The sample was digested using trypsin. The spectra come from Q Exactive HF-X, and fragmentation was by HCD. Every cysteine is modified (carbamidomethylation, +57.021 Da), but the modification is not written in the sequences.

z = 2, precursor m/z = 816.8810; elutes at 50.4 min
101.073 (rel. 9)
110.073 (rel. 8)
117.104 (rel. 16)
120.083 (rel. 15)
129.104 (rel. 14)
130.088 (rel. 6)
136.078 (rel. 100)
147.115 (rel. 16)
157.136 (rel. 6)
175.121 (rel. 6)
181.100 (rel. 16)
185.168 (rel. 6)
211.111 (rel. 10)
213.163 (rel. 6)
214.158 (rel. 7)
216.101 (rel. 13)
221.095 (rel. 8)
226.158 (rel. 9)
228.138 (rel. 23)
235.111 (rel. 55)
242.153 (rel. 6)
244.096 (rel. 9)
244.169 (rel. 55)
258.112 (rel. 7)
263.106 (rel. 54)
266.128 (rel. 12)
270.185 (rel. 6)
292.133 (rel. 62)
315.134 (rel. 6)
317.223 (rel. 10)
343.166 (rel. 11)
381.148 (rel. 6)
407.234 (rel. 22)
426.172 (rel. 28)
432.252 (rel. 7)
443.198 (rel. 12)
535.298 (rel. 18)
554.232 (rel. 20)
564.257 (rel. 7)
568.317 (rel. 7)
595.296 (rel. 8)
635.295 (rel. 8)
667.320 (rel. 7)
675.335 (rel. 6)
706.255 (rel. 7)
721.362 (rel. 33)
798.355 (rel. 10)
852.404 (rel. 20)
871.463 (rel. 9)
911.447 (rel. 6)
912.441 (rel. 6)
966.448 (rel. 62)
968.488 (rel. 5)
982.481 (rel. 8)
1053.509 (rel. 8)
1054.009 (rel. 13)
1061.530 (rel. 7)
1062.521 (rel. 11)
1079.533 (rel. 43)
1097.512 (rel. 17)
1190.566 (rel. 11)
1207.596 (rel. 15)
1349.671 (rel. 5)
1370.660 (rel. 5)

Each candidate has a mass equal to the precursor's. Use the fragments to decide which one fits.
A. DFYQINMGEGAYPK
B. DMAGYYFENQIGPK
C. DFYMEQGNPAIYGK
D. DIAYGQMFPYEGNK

A fits best.

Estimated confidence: 0.99
Matched peaks:
Imm-Q	101.073
Imm-F	120.083
y1-H2O+	129.104
y1-NH3+	130.088
Imm-Y	136.078
y1+	147.115
int(QI-CO)	214.158
y2-H2O+	226.158
int(IN)	228.138
a2+	235.111
int(QI)	242.153
int(GEG)	244.096
y2+	244.169
int(EGA)	258.112
b2+	263.106
int(YQ)	292.133
int(GEGA)	315.134
y3+	407.234
b3+	426.172
y5+	535.298
b4+	554.232
y11-H2O++	595.296
b5+	667.320
y7+	721.362
y8+	852.404
y9+	966.448
y10-H2O+	1061.530
y10+	1079.533
y11-NH3+	1190.566
y11+	1207.596
y12+	1370.660